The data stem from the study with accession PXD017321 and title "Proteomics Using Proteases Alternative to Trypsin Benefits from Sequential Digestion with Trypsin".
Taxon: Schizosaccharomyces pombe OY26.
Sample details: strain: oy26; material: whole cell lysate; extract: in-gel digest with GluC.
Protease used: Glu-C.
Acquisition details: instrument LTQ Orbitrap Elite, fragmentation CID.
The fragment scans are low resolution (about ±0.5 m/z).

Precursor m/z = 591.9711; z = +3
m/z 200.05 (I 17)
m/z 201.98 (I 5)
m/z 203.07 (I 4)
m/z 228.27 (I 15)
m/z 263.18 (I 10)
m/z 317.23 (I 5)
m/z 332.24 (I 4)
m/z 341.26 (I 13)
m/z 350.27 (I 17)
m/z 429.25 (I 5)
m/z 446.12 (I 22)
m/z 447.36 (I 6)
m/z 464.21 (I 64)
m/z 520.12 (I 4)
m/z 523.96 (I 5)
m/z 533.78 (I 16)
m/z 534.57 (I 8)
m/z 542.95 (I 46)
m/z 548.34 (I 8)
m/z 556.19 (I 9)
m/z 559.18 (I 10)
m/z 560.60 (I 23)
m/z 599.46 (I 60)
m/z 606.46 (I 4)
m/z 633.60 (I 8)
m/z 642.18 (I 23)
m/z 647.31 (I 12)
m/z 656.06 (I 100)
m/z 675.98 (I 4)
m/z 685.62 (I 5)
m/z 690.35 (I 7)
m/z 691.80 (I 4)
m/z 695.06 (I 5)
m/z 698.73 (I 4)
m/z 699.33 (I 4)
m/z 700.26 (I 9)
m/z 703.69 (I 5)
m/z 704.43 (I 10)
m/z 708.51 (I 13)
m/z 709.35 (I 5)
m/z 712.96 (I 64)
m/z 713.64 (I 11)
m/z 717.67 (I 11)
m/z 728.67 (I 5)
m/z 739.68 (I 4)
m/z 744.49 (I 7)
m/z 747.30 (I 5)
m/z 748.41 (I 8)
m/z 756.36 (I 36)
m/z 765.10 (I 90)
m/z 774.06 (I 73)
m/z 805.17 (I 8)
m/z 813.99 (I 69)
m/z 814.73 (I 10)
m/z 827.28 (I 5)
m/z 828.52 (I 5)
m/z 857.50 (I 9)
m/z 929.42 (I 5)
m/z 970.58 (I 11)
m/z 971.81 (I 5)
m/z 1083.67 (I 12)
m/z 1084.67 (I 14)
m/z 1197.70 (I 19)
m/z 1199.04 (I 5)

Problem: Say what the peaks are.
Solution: y2+ (263.18), y3+ (350.27), y4+ (464.21), y6+ (690.35), y9++ (523.96), y13++ (717.67), y14++ (774.06), b2+ (228.27), b3+ (341.26), b10+ (1084.67), b10++ (542.95), b11+ (1197.70), b11++ (599.46), b12++ (656.06), b13++ (712.96), b14++ (756.36), b15++ (813.99), y3-H2O+ (332.24), y4-H2O+ (446.12), y7-H2O+ (828.52), y13-H2O++ (708.51), y14-H2O++ (765.10), b10-H2O++ (533.78), b15-H2O++ (805.17)

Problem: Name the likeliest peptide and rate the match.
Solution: NIISNADVTRLINSDE (99%)

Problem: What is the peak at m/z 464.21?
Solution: The ion observed at m/z 464.21 is y4+. It represents the last 4 residues (NSDE), charge 1+.

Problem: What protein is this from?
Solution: Large ribosomal subunit protein uL4B (rpl401, Q9P784), residues 282 to 297 (other genes whose proteins hold it: 1).

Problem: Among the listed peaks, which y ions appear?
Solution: y2, y3, y4, y6, y9, y13 and y14.

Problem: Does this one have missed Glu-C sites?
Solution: Zero.